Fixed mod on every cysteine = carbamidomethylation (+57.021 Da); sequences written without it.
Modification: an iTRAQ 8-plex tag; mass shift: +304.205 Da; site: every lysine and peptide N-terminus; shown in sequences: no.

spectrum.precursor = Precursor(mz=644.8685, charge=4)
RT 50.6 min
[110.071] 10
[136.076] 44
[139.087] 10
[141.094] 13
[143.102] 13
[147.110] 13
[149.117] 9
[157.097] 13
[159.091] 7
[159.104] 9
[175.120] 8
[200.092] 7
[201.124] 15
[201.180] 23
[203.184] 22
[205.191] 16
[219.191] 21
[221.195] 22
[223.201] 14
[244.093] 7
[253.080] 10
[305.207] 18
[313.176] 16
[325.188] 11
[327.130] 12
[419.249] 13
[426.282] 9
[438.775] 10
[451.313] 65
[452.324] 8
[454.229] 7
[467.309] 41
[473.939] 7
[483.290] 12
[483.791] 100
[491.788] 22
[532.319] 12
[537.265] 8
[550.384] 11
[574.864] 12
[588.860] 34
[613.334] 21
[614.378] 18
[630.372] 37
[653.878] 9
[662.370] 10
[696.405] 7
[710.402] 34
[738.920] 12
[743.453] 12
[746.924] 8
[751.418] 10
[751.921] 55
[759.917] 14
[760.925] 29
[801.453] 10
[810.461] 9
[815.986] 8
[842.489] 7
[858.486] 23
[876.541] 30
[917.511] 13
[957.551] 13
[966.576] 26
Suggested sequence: unknown
Neutral mass: 2575.445 Da

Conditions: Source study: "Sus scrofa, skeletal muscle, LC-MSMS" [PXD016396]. The sample was prepared from Sus scrofa domesticus. The proteins were cleaved with trypsin. Recorded with HCD fragmentation (instrument: Orbitrap Fusion).